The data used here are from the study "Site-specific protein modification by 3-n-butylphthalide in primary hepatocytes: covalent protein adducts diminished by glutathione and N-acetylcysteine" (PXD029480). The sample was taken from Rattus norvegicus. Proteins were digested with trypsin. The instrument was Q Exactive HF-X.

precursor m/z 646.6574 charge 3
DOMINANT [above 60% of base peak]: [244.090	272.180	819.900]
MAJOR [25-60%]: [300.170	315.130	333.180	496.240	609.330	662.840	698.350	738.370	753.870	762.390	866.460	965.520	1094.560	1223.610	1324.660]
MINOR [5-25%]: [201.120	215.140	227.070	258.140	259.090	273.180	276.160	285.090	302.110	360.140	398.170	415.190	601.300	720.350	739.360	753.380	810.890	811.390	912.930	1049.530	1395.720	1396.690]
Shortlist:
1. LWDQATEEVKEIYGEK, 0.99
Modified residues: none
Elemental formula: C87H132N20O30
Mass error: +4.4 ppm
Intensity explained: 77%
Bond coverage: 14 of 15
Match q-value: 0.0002
Source protein: Retinol dehydrogenase 7 (Rdh7, P55006)
Residues: 226-241
Taxon: Rattus norvegicus
Neutral mass: 1936.950 Da
Annotated peaks: 276.160 (y2), 333.180 (y3), 496.240 (y4), 609.330 (y5), 738.370 (y6), 866.460 (y7), 965.520 (y8), 1094.560 (y9), 1223.610 (y10), 1324.660 (y11), 662.840 (y11++), 1395.720 (y12), 698.350 (y12++), 762.390 (y13++), 819.900 (y14++), 912.930 (y15++), 300.170 (b2), 415.190 (b3), 258.140 (y2-H2O), 720.350 (y6-H2O), 753.380 (y13-H2O++), 753.870 (y13-NH3++), 810.890 (y14-H2O++), 811.390 (y14-NH3++), 272.180 (a2), 259.090 (int. EE), 315.130 (int. DQA), 360.140 (int. TEE)